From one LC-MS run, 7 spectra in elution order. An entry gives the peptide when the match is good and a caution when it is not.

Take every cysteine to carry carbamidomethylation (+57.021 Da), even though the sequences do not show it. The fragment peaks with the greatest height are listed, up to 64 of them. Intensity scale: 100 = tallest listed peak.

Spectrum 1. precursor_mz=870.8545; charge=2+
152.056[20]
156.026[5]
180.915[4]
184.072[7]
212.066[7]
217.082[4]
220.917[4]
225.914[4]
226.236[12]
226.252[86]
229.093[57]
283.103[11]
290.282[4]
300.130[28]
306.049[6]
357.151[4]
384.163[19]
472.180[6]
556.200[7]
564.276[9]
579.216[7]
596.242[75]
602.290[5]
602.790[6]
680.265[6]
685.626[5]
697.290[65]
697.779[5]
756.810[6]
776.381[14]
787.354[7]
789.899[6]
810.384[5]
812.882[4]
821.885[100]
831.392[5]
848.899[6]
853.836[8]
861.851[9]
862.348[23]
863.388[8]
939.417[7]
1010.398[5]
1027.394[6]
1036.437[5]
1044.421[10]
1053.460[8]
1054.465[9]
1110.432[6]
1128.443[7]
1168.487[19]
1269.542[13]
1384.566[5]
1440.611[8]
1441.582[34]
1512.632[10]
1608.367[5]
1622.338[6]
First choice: NNAGDTN[+0.9840]NEITPDHNN
Confidence: 95%
Peak annotations: b2-NH3 at 212.066 | int(DT) at 217.082 | b2 at 229.093 | b3-NH3 at 283.103 | b3 at 300.130 | b4 at 357.151 | y3 at 384.163 | b5 at 472.180 | b6-NH3 at 556.200 | y5-NH3 at 579.216 | y5 at 596.242 | y6-NH3 at 680.265 | y6 at 697.290 | y14++ at 756.810 | precursor-H2O++ at 861.851 | precursor-NH3++ at 862.348 | y8 at 939.417 | b10-NH3 at 1027.394 | y9-NH3 at 1036.437 | b10 at 1044.421 | y9 at 1053.460 | y9 isotope at 1054.465 | b11-NH3 at 1128.443 | y10 at 1168.487 | y11 at 1269.542 | y12 at 1384.566 | y13 at 1441.582 | y14 at 1512.632

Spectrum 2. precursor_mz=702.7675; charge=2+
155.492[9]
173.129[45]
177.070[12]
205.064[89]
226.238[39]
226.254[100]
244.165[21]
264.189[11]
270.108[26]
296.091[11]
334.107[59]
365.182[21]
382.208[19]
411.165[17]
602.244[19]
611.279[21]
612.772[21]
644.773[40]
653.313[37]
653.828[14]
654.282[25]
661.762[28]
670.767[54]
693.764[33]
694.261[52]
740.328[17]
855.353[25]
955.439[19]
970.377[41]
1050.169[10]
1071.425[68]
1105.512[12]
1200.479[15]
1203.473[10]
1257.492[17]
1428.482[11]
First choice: M[+15.9949]GETDDELSS[+79.9663]PK
Confidence: 98%
Peak annotations: a2 at 177.070 | b2 at 205.064 | y2 at 244.165 | b3-CH4SO at 270.108 | b3 at 334.107 | y3 at 411.165 | y5 at 611.279 | precursor-CH4SO++ at 670.767 | precursor-H2O++ at 693.764 | precursor-NH3++ at 694.261 | y6 at 740.328 | y7 at 855.353 | y8 at 970.377 | y9 at 1071.425 | y10 at 1200.479 | y11 at 1257.492

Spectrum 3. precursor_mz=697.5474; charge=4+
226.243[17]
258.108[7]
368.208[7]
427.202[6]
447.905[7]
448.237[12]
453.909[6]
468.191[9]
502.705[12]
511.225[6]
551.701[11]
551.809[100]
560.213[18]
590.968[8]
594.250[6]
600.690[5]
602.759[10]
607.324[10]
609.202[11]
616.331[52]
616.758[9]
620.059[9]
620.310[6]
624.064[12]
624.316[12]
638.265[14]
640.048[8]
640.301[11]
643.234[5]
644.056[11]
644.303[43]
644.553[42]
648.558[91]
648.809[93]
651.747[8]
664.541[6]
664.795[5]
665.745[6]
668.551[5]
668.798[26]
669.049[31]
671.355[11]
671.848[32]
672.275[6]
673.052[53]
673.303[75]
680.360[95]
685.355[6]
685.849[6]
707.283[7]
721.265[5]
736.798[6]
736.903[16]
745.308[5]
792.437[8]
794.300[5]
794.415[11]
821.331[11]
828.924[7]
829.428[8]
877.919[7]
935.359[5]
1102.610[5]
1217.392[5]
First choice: S[+79.9663]RSNLS[+79.9663]NNS[+79.9663]DIQEPGRPPAGHSVK
Confidence: 60%
Could also be: SRS[+79.9663]NLS[+79.9663]NNS[+79.9663]DIQEPGRPPAGHSVK - 30%
These differ only in where the modification sits.
Peak annotations (top candidate): int(QE) at 258.108 | y11+++ at 368.208 | b4-H3PO4 at 427.202 | y13+++ at 453.909 | b8-H3PO4++ at 468.191 | y11++ at 551.809 | y12-H2O++ at 607.324 | b10-H3PO4++ at 609.202 | y12++ at 616.331 | b5 at 638.265 | b11-H3PO4++ at 665.745 | y13-H2O++ at 671.355 | y13-NH3++ at 671.848 | precursor-H3PO4++++ at 673.052 | precursor-H3PO4++++ isotope at 673.303 | y13++ at 680.360 | b6-H3PO4 at 707.283 | y14++ at 736.903 | y8 at 792.437 | b13-H3PO4++ at 794.300 | y15++ at 794.415 | b7-H3PO4 at 821.331 | y16-H3PO4++ at 828.924 | y16-H3PO4++ isotope at 829.428 | y16++ at 877.919 | y11 at 1102.610 | b10-H3PO4 at 1217.392

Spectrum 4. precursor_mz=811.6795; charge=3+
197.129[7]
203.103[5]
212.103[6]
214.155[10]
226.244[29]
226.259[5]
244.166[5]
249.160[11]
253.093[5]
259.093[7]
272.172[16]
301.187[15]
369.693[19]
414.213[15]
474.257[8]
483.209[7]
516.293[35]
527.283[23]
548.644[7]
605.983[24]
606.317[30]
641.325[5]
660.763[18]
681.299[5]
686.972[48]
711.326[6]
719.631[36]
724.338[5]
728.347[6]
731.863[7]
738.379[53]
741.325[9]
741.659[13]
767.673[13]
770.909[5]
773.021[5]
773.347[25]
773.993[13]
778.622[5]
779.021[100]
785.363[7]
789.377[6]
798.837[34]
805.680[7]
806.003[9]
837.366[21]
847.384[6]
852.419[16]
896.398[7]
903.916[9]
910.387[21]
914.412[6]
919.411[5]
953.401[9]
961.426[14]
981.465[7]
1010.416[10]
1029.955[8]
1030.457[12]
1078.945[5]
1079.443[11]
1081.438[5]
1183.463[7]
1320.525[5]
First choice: IYHDNDDESHRVDPGS[+79.9663]PFPR
Confidence: 90%
Peak annotations: a2 at 249.160 | y2 at 272.172 | b3 at 414.213 | y4 at 516.293 | y18+++ at 719.631 | y13-H3PO4++ at 731.863 | b12++ at 741.325 | precursor-H3PO4+++ at 779.021 | y14-H3PO4++ at 789.377 | b13++ at 798.837 | precursor-H2O+++ at 805.680 | precursor-NH3+++ at 806.003 | y7 at 837.366 | y16-H3PO4++ at 903.916 | b16-H3PO4++ at 910.387 | y17-H3PO4++ at 961.426 | y17++ at 1010.416 | y18-H3PO4++ at 1029.955 | y18-H3PO4++ isotope at 1030.457 | y18++ at 1078.945 | y18++ isotope at 1079.443 | b18++ at 1081.438

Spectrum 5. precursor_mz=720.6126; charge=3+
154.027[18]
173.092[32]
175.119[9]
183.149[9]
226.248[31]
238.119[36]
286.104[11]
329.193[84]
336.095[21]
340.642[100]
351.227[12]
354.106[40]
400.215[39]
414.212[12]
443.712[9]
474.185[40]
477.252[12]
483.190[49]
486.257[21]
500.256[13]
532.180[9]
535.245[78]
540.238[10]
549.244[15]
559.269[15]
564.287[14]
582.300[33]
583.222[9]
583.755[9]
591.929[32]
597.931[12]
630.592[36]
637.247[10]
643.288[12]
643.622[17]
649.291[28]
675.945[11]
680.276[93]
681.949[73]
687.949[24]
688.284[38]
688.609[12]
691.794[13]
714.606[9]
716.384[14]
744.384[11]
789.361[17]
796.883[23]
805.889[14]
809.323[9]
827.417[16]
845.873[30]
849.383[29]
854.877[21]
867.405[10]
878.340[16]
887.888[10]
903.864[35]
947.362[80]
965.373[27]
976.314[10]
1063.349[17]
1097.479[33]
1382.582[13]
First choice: ATT[+79.9663]PIRS[+79.9663]PISS[+79.9663]EPSS[+79.9663]PGR
Confidence: 85%
Could also be: ATT[+79.9663]PIRS[+79.9663]PISS[+79.9663]EPS[+79.9663]SPGR - 10%
These differ only in where the modification sits.
Peak annotations (top candidate): b2 at 173.092 | y1 at 175.119 | y3 at 329.193 | b3-H2O at 336.095 | y6++ at 340.642 | b3 at 354.106 | b8-H3PO4++ at 443.712 | y9-H3PO4++ at 483.190 | b9-H3PO4++ at 500.256 | y9++ at 532.180 | b9-H2O++ at 540.238 | b9++ at 549.244 | y6-H3PO4 at 582.300 | y5 at 583.222 | b10-H2O++ at 583.755 | y11++ at 637.247 | y6 at 680.276 | precursor-H3PO4+++ at 687.949 | precursor-H3PO4+++ isotope at 688.284 | b12-H3PO4++ at 691.794 | precursor-H2O+++ at 714.606 | int(PIRS[+79.9663]PI) at 744.384 | b7-H3PO4 at 789.361 | y7 at 809.323 | y15-H3PO4++ at 854.877 | y8-H3PO4 at 878.340 | y15++ at 903.864 | y9-H3PO4 at 965.373 | y8 at 976.314 | y9 at 1063.349 | b9 at 1097.479 | b12-H3PO4 at 1382.582

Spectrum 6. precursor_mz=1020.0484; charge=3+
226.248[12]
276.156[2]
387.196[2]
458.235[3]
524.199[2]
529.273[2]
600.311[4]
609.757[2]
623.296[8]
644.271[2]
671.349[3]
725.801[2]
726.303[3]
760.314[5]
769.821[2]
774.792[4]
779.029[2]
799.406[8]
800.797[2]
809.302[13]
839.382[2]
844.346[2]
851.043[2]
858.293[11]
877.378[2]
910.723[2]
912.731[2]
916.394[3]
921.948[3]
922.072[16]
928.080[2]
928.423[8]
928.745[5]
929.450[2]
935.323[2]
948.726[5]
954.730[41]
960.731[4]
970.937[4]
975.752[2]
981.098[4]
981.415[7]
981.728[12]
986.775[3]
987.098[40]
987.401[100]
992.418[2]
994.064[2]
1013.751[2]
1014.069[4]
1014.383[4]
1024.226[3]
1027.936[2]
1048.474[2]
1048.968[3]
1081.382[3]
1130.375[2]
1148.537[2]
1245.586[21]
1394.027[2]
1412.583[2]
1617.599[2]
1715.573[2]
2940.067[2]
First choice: GEEDENYS[+79.9663]RRS[+79.9663]YS[+79.9663]PGYEGAAAAAPDR
Confidence: 65%
Could also be: GEEDENY[+79.9663]SRRS[+79.9663]YS[+79.9663]PGYEGAAAAAPDR - 5%; GEEDENYS[+79.9663]RRSY[+79.9663]S[+79.9663]PGYEGAAAAAPDR - 5%
These differ only in where the modification sits.
Peak annotations (top candidate): y3 at 387.196 | y4 at 458.235 | y5 at 529.273 | y6 at 600.311 | b10-H3PO4++ at 609.757 | y13++ at 623.296 | y7 at 671.349 | b12-H3PO4++ at 774.792 | y9 at 799.406 | b13-H3PO4++ at 858.293 | b15-H3PO4++ at 935.323 | precursor-H3PO4+++ at 987.401 | precursor-NH3+++ at 1014.383 | y18++ at 1027.936 | b17-H3PO4++ at 1081.382 | b17++ at 1130.375 | y12 at 1148.537 | y13 at 1245.586 | y14 at 1412.583 | b13-H3PO4 at 1715.573

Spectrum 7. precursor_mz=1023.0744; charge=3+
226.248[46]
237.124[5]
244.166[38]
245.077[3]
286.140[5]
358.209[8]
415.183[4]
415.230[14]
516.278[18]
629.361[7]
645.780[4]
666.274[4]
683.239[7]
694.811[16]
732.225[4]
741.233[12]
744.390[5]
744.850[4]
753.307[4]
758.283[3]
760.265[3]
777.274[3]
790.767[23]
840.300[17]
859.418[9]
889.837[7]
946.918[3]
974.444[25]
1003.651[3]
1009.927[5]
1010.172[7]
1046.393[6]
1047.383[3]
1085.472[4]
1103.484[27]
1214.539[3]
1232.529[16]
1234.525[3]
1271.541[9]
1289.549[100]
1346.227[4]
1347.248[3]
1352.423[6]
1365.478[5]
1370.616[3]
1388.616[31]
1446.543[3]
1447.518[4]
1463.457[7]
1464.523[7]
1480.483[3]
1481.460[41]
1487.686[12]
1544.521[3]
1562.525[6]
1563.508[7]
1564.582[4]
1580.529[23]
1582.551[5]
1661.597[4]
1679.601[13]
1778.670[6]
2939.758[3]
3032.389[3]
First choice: TYNAN[+0.9840]T[+79.9663]SSSDDDEVVVGEEDDDLTGNPK
Confidence: 50%
Could also be: TYN[+0.9840]ANT[+79.9663]SSSDDDEVVVGEEDDDLTGNPK - 40%
Peak annotations (top candidate): a2 at 237.124 | y2 at 244.166 | int(DE) at 245.077 | int(VGE) at 286.140 | y3 at 358.209 | int(VGEE) at 415.183 | y4 at 415.230 | y5 at 516.278 | y6 at 629.361 | y13++ at 694.811 | y7 at 744.390 | y8 at 859.418 | y9 at 974.444 | y10-H2O at 1085.472 | y10 at 1103.484 | y11 at 1232.529 | y12-H2O at 1271.541 | y12 at 1289.549 | b12 at 1352.423 | y13-H2O at 1370.616 | y13 at 1388.616 | b13-H2O at 1463.457 | b13 at 1481.460 | y14 at 1487.686 | b14-H2O at 1562.525 | b14-NH3 at 1563.508 | b14 at 1580.529 | b15-H2O at 1661.597 | b15 at 1679.601 | b16 at 1778.670

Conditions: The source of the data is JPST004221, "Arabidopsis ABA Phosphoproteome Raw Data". The sample derives from Arabidopsis thaliana. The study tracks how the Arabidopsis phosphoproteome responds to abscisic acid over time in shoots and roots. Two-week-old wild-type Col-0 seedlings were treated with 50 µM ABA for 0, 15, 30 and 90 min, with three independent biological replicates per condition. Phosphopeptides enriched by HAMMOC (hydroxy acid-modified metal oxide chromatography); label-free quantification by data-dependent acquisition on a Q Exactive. Sample details: strain: Col-0; genotype: wild type; material: root; treatment: abscisic acid (ABA); dose: 50 µM; time: 0 min; extract: phosphopeptide enrichment (HAMMOC). The proteins had been digested by trypsin. Instrument = Q Exactive; fragmentation = HCD.